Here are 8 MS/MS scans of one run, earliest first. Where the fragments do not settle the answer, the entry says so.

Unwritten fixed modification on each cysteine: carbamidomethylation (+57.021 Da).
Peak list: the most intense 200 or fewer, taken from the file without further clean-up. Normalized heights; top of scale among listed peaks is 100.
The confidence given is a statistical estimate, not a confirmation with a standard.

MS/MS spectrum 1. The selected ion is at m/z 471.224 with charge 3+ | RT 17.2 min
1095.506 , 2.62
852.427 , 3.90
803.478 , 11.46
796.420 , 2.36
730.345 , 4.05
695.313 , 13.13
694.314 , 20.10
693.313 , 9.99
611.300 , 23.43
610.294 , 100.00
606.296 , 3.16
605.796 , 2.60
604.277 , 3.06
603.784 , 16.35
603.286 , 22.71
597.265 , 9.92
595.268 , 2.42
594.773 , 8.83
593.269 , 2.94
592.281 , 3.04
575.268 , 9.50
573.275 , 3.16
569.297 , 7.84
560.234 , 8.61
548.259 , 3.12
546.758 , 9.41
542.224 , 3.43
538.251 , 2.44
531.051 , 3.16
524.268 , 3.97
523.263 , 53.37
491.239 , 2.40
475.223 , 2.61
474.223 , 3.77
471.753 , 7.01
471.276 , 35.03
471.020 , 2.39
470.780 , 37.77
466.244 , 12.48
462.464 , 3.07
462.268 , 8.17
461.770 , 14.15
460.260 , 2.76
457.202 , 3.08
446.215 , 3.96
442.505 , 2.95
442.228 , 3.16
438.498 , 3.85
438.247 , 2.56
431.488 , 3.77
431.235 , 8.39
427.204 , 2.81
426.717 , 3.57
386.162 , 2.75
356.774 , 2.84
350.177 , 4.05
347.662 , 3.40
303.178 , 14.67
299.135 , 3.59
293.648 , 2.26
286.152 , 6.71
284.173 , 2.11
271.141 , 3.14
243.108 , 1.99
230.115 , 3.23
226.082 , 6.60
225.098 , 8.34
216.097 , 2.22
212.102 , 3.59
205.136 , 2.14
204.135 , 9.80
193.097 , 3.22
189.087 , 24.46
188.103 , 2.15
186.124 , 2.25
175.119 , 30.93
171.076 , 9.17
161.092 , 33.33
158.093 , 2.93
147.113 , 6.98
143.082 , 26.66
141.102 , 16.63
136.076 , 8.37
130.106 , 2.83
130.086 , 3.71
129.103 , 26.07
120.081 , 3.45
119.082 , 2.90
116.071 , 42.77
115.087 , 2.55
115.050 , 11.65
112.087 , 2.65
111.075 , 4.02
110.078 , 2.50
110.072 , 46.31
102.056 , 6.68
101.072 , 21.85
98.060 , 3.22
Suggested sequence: STQNEK[GG]SGYQR
Posterior probability: 99%
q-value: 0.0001 | Source protein: Protein virilizer homolog (Virma, A2AIV2) | Residues the ladder does not order: S1-T2
Interpreted peaks: 175.119 y1, 303.178 y2, 466.244 y3, 523.263 y4, 610.294 y5, 852.427 y6, 426.717 y6^2+, 491.239 y7^2+, 1095.506 y8, 548.259 y8^2+, 189.087 b2, 560.234 b5, 158.093 y1-NH3, 286.152 y2-NH3, 592.281 y5-H2O, 593.269 y5-NH3, 603.286 y9-H2O^2+, 171.076 b2-H2O, 299.135 b3-H2O, 542.224 b5-H2O, 161.092 a2, 212.102 internal TQ-H2O, 230.115 internal TQ, 243.108 internal QN, 101.072 imm(Q), 102.056 imm(E), 112.087 imm(R-NH3), 136.076 imm(Y), 524.268 y4 M+1, 603.784 y9-H2O^2+ M+1, 611.300 y5 M+1

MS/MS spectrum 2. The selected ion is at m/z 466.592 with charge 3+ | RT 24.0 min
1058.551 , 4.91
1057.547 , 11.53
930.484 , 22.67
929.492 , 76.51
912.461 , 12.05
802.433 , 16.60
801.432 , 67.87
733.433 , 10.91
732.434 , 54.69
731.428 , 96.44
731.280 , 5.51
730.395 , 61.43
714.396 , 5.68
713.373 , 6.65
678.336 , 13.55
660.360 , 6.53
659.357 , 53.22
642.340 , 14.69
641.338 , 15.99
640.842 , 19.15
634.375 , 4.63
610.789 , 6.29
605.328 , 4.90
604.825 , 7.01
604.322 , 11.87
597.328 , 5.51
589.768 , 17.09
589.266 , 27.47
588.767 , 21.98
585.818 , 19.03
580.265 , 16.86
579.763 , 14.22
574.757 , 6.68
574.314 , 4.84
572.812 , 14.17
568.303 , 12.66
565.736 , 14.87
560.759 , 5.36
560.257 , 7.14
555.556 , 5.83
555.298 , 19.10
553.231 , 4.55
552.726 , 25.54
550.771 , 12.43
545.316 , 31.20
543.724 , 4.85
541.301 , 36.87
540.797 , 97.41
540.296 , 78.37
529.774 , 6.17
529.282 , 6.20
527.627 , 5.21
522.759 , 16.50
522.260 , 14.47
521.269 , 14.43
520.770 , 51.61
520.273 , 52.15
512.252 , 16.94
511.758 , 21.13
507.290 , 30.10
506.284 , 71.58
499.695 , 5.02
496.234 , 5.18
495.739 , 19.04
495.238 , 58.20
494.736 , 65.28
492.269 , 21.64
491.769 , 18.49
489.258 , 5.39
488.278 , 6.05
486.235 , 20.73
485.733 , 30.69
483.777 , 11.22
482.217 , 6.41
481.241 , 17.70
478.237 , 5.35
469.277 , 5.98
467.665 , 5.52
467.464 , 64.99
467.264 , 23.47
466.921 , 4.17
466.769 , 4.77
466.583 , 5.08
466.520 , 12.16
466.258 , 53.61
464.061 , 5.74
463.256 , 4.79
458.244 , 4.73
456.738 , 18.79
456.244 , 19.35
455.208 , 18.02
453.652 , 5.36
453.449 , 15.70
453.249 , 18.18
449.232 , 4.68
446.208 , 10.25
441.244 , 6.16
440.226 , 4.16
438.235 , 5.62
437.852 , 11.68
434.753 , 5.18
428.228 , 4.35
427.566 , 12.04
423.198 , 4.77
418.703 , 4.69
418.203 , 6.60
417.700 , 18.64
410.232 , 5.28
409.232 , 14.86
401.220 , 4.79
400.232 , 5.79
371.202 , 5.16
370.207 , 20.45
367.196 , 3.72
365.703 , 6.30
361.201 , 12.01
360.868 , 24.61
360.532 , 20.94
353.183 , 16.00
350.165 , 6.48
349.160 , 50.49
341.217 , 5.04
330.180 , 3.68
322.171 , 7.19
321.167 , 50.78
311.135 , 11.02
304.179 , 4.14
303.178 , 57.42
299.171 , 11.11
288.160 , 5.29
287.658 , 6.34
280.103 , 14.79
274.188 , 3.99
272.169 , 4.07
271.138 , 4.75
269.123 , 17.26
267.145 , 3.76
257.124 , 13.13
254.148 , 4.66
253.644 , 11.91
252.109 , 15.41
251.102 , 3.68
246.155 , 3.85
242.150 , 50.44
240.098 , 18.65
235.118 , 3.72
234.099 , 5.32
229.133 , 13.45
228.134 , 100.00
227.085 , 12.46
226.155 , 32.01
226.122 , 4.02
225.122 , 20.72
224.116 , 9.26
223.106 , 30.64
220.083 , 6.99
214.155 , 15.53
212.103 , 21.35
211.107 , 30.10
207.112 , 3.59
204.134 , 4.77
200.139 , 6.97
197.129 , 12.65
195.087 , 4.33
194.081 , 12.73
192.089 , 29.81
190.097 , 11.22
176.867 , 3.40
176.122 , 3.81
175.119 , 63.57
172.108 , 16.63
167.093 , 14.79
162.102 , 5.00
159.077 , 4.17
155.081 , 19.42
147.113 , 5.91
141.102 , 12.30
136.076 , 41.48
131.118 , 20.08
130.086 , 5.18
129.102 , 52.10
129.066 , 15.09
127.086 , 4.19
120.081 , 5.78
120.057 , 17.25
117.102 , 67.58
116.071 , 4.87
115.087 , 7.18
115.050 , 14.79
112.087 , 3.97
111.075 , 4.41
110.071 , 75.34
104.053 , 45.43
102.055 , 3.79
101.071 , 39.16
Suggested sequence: VQIQQAANK[GG]GAR
Posterior probability: 99%
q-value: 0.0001 | Source protein: Ral guanine nucleotide dissociation stimulator-like 1 (Rgl1, Q60695) | Residues the ladder does not order: V1-Q2
Interpreted peaks: 175.119 y1, 246.155 y2, 303.178 y3, 545.316 y4, 659.357 y5, 330.180 y5^2+, 730.395 y6, 365.703 y6^2+, 801.432 y7, 401.220 y7^2+, 929.492 y8, 1057.547 y9, 529.282 y9^2+, 585.818 y10^2+, 228.134 b2, 341.217 b3, 469.277 b4, 713.373 y6-NH3, 912.461 y8-NH3, 456.738 y8-NH3^2+, 211.107 b2-NH3, 200.139 a2, 257.124 internal AAN, 271.138 internal QAA, 370.207 internal QIQ, 371.202 internal K[GG]GA, 428.228 internal ANK[GG], 441.244 internal IQQA, 101.071 imm(Q), 112.087 imm(R-NH3), 176.122 y1 M+1, 304.179 y3 M+1, 660.360 y5 M+1, 802.433 y7 M+1, 1058.551 y9 M+1

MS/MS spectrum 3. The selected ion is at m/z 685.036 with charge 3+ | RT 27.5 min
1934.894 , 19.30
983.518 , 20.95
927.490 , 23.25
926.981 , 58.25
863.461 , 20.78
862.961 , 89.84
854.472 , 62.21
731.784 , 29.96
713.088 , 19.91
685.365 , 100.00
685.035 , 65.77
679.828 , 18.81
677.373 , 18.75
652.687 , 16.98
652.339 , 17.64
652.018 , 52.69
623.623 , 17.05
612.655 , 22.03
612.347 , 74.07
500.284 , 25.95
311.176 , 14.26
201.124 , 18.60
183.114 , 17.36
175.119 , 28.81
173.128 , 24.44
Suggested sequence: VTQEEIKK[GG]EPEKPIDR
Posterior probability: 50%
Not ruled out: VTQEEIK[GG]KEPEKPIDR, 40%
Localization is not certain.
Interpreted peaks for the leading candidate: 175.119 y1, 500.284 y4, 854.472 y7, 983.518 y8, 677.373 y10^2+, 862.961 y13^2+, 926.981 y14^2+, 201.124 b2, 183.114 b2-H2O, 311.176 b3-H2O, 173.128 a2, 685.035 p^3+, 685.365 p^3+ M+1, 863.461 y13^2+ M+1, 927.490 y14^2+ M+1

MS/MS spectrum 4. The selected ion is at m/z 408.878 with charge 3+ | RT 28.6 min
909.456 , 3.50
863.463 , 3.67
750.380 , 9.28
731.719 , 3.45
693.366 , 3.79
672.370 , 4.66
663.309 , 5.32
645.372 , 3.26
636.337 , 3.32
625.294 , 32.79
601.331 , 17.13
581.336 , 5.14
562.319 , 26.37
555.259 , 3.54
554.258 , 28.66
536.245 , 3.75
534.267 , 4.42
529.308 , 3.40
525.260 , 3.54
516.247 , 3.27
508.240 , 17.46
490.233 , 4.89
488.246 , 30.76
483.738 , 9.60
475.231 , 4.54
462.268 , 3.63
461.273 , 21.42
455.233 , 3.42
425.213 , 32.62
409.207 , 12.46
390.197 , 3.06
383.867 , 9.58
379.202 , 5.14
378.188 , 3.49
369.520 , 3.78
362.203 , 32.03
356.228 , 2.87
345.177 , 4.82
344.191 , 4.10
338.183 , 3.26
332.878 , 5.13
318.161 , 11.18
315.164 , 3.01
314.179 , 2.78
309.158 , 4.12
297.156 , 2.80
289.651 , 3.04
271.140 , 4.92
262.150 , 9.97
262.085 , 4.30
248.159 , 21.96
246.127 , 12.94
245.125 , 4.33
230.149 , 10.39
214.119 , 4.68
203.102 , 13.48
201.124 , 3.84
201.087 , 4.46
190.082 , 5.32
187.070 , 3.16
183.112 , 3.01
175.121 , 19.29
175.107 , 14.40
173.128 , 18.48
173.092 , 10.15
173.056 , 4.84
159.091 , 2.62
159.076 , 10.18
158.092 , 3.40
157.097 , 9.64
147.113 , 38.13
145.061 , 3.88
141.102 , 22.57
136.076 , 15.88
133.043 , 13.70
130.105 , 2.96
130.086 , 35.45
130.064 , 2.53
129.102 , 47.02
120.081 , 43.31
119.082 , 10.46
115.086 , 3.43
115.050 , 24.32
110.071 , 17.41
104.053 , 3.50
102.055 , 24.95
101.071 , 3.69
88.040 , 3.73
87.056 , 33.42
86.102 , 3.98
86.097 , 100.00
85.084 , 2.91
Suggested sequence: TK[GG]DGFTVNTK
Posterior probability: 99%
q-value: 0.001 | Source protein: Tetratricopeptide repeat domain 13 (Ttc13, A0A1L1SSC7) | Residues the ladder does not order: T1-K2, D3-G4
Interpreted peaks: 147.113 y1, 248.159 y2, 362.203 y3, 461.273 y4, 562.319 y5, 344.191 b2, 516.247 b4, 663.309 b5, 129.102 y1-H2O, 130.086 y1-NH3, 230.149 y2-H2O, 345.177 y3-NH3, 173.092 y3-NH3^2+, 488.246 a4, 297.156 internal TVN-H2O, 315.164 internal TVN, 87.056 imm(N), 88.040 imm(D), 120.081 imm(F), 130.105 y1-H2O M+1

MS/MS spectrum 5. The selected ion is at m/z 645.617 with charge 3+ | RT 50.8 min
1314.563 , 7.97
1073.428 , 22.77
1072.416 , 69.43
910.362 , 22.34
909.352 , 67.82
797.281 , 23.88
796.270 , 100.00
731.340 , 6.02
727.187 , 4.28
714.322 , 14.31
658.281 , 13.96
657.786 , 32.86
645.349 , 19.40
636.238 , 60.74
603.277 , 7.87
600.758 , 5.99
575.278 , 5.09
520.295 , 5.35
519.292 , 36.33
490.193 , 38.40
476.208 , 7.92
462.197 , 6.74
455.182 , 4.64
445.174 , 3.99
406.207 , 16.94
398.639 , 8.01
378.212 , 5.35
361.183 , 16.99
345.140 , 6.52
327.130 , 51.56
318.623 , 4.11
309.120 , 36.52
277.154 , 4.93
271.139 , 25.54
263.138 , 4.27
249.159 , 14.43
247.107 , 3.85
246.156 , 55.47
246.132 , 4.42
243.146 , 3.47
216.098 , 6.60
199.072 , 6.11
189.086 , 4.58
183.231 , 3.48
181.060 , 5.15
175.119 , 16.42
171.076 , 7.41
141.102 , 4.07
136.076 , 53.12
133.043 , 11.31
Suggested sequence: ESQYIK[GG]YLCCDDAR
Posterior probability: 99%
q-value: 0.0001 | Source protein: Amyloid beta A4 precursor protein-binding family B member 1-interacting protein (Apbb1ip, Q8R5A3) | Residues the ladder does not order: E1-Q3
Interpreted peaks: 175.119 y1, 246.156 y2, 361.183 y3, 476.208 y4, 636.238 y5, 318.623 y5^2+, 796.270 y6, 398.639 y6^2+, 909.352 y7, 455.182 y7^2+, 1072.416 y8, 1314.563 y9, 657.786 y9^2+, 714.322 y10^2+, 345.140 b3, 199.072 b2-H2O, 327.130 b3-H2O, 490.193 b4-H2O, 603.277 b5-H2O, 189.086 a2, 216.098 internal SQ, 249.159 internal YI-CO, 277.154 internal YI, 378.212 internal K[GG]Y-CO, 406.207 internal K[GG]Y, 519.292 internal YIK[GG], 133.043 imm(C(cam)), 136.076 imm(Y), 520.295 internal YIK[GG] M+1, 910.362 y7 M+1, 1073.428 y8 M+1

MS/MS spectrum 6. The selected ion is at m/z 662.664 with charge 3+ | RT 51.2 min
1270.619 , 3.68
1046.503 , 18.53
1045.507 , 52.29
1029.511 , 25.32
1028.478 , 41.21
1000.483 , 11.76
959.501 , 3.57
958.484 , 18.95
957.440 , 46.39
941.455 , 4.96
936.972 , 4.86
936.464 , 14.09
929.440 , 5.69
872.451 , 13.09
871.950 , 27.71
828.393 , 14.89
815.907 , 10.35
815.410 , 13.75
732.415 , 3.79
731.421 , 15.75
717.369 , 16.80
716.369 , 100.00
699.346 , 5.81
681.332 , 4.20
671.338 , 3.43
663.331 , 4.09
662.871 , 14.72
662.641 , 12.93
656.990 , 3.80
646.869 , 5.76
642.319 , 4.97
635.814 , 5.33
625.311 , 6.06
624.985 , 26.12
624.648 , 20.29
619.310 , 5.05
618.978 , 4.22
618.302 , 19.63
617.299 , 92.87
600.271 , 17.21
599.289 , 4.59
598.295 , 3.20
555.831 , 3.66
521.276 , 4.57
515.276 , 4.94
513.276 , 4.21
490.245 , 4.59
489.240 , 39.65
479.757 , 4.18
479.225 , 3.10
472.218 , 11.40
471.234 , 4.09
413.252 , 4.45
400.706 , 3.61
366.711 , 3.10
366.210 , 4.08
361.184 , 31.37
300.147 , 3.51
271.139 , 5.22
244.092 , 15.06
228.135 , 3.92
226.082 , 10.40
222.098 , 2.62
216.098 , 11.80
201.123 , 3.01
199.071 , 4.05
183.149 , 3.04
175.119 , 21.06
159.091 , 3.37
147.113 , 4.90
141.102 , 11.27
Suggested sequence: NEIREWEAK[GG]VQQGER
Posterior probability: 99%
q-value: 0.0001 | Source protein: Sorting nexin-2 (Snx2, Q9CWK8) | Residues the ladder does not order: G13-E14
Interpreted peaks: 175.119 y1, 361.184 y3, 489.240 y4, 617.299 y5, 716.369 y6, 479.757 y7^2+, 515.276 y8^2+, 815.410 y12^2+, 871.950 y13^2+, 936.464 y14^2+, 624.648 y14^3+, 244.092 b2, 513.276 b4, 642.319 b5, 828.393 b6, 957.440 b7, 479.225 b7^2+, 1028.478 b8, 1270.619 b9, 635.814 b9^2+, 471.234 y4-H2O, 472.218 y4-NH3, 599.289 y5-H2O, 600.271 y5-NH3, 300.147 y5-H2O^2+, 699.346 y6-NH3, 226.082 b2-H2O, 216.098 a2, 1000.483 a8, 656.990 p-NH3^3+, 228.135 internal VQ, 413.252 internal AK[GG]V, 159.091 imm(W), 490.245 y4 M+1, 618.302 y5 M+1, 619.310 y5 M+2, 624.985 y14^3+ M+1, 717.369 y6 M+1, 815.907 y12^2+ M+1, 872.451 y13^2+ M+1, 936.972 y14^2+ M+1

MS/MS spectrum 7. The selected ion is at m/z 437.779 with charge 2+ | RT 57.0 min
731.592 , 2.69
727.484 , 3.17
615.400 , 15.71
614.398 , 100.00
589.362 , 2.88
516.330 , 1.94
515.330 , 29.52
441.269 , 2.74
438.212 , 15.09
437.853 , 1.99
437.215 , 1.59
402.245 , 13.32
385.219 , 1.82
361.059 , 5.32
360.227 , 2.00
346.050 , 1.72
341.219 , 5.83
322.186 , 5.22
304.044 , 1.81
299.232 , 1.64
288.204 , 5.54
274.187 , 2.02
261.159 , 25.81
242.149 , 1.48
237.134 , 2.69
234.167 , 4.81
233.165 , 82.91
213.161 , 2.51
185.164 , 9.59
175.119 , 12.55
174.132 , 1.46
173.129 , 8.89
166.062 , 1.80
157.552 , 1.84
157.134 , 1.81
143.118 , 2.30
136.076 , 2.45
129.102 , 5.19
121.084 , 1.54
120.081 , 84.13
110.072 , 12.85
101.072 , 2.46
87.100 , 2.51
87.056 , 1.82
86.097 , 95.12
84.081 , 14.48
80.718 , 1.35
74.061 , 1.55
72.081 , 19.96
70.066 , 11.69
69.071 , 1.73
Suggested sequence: FIVIQVR
Posterior probability: 99%
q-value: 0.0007 | Source protein: Rho GTPase-activating protein 18 (Arhgap18, Q8K0Q5) | Residues the ladder does not order: none
Interpreted peaks: 175.119 y1, 274.187 y2, 402.245 y3, 515.330 y4, 614.398 y5, 727.484 y6, 261.159 b2, 360.227 b3, 385.219 y3-NH3, 233.165 a2, 185.164 internal IV-CO, 213.161 internal IV, 242.149 internal IQ, 341.219 internal VIQ, 72.081 imm(V), 86.097 imm(L/I), 101.072 imm(Q), 120.081 imm(F), 87.100 imm(L/I) M+1, 121.084 imm(F) M+1, 234.167 a2 M+1, 516.330 y4 M+1, 615.400 y5 M+1

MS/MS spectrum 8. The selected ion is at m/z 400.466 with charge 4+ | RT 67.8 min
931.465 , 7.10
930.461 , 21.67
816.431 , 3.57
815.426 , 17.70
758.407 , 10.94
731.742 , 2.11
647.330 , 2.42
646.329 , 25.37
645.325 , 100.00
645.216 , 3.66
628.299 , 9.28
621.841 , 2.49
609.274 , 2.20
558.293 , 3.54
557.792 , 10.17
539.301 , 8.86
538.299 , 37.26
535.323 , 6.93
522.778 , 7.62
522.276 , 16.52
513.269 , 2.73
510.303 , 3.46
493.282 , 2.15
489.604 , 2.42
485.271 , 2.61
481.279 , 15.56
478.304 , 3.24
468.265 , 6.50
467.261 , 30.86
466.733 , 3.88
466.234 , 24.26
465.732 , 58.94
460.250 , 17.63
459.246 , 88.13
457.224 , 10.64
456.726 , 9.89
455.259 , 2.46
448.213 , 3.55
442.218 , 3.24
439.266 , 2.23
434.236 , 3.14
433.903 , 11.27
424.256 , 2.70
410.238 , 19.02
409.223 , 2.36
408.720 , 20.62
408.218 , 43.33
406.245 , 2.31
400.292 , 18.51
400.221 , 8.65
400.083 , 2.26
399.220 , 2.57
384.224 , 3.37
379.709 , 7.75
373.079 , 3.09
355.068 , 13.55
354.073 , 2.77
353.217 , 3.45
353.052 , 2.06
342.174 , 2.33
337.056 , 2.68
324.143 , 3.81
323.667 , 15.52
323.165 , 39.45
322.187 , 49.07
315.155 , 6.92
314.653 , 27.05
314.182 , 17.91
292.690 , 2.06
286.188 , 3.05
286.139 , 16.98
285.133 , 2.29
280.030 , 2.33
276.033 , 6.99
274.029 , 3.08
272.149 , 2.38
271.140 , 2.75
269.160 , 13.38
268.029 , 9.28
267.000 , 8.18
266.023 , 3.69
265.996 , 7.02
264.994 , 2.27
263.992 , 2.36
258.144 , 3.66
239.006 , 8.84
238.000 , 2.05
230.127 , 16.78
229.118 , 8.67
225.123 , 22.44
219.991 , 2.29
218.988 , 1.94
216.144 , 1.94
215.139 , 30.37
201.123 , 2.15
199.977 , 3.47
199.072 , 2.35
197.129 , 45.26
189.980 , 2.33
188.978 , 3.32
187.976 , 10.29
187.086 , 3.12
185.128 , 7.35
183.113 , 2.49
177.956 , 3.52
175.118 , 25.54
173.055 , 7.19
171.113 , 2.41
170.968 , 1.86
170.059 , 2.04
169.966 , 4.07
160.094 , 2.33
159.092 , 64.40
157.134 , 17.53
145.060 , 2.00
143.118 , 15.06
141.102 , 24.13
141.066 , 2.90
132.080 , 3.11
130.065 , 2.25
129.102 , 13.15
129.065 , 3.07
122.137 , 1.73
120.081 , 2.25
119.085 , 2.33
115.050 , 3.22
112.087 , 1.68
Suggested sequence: ELK[GG]ALDGLWHFR
Posterior probability: 99%
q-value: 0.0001 | Source protein: Beta-glucuronidase (Gusb, P12265) | Residues the ladder does not order: E1-K3
Interpreted peaks: 175.118 y1, 322.187 y2, 459.246 y3, 230.127 y3^2+, 645.325 y4, 323.165 y4^2+, 758.407 y5, 379.709 y5^2+, 815.426 y6, 408.218 y6^2+, 930.461 y7, 465.732 y7^2+, 522.276 y8^2+, 557.792 y9^2+, 485.271 b3, 442.218 y3-NH3, 628.299 y4-NH3, 314.653 y4-NH3^2+, 456.726 y7-H2O^2+, 457.224 y7-NH3^2+, 513.269 y8-H2O^2+, 225.123 b2-H2O, 467.261 b3-H2O, 538.299 b4-H2O, 215.139 a2, 143.118 internal GL-CO, 145.060 internal DG-CO, 157.134 internal AL-CO, 171.113 internal GL, 173.055 internal DG, 185.128 internal AL, 201.123 internal LD-CO, 229.118 internal LD, 285.133 internal HF, 286.139 internal LDG, 286.188 internal K[GG]A-CO, 314.182 internal K[GG]A, 324.143 internal WH, 399.220 internal LDGL, 112.087 imm(R-NH3), 120.081 imm(F), 159.092 imm(W), 160.094 imm(W) M+1, 216.144 a2 M+1, 315.155 y4-NH3^2+ M+1, 323.667 y4^2+ M+1, 408.720 y6^2+ M+1, 409.223 y6^2+ M+2, 460.250 y3 M+1, 466.234 y7^2+ M+1, 466.733 y7^2+ M+2, 468.265 b3-H2O M+1, 522.778 y8^2+ M+1, 539.301 b4-H2O M+1, 558.293 y9^2+ M+1, 646.329 y4 M+1, 647.330 y4 M+2, 816.431 y6 M+1, 931.465 y7 M+1

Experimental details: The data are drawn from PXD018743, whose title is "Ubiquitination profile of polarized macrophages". Organism of origin: Mus musculus. Sample conditions: material: macrophages; treatment: vehicle (PBS); extract: K-ε-GG ubiquitin remnant peptide enrichment. The proteins were cleaved with trypsin. These are HCD spectra acquired on Q Exactive.